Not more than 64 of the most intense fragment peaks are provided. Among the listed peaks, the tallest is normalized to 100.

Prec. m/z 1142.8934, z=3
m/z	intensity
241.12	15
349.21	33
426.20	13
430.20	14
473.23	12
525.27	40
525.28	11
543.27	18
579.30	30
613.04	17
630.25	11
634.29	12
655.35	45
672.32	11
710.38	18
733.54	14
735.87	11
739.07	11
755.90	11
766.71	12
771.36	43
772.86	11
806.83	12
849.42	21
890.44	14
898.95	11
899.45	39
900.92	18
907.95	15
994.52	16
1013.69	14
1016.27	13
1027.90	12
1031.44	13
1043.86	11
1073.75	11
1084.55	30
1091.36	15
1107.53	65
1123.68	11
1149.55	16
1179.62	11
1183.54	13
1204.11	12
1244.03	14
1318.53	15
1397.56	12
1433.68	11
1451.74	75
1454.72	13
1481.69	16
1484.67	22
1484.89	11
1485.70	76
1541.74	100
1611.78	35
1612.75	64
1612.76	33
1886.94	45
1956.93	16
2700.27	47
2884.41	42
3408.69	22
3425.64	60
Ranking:
  ENVSILAEDLEGSLASSVAGPNSESMIFETTTK (90%)
Formula: C145H236N36O57S
Matched intensity: 41%
Backbone bonds with an ion: 12 of 32
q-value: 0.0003
Source protein: Nuclear pore complex protein Nup133 (NUP133, Q8WUM0)
Residues: 477-509
Protein's organism: Homo sapiens
Neutral mass: 3425.658 Da
Order taken from the database: E1-S4, L6-A7, E8-L10, G12-L14, S16-V18, P21-F28, E29-T30, T31-K33
Annotated peaks:
349.21 y3
430.20 b4
525.27 b5-H2O
543.27 b5
579.30 y5
710.38 b7-NH3
771.36 y14²⁺
1084.55 b10
1107.53 y22²⁺
1433.68 y28-H2O²⁺
1484.67 y13
1541.74 b15
1611.78 b16-NH3
1612.75 y15
1956.93 y19
2700.27 y26
2884.41 y28

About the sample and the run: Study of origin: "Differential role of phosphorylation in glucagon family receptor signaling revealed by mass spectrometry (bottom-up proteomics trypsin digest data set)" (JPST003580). The biological source of the sample is Homo sapiens. Sample details: strain: FreeStyle 293-F; material: cells; treatment: biotinylated GCGR antagonist; dose: 1 µM; time: 10 min. Peptides were generated by digestion with trypsin.